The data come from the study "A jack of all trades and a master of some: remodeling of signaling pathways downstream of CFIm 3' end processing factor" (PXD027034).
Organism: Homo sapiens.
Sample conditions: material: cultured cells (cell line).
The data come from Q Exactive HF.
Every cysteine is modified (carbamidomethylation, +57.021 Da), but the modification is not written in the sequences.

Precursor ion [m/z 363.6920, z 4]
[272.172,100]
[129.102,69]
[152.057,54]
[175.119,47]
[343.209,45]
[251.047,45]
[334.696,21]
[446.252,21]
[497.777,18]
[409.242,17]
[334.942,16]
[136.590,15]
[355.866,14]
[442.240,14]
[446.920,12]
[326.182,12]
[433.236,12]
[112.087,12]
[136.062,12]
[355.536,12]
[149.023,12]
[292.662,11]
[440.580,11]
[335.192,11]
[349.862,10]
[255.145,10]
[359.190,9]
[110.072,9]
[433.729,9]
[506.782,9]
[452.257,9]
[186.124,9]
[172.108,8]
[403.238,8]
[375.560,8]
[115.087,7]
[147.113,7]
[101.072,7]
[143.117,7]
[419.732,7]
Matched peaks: no ion series assigned
Ranked matches: no confident match
Observed mass: 1450.739 Da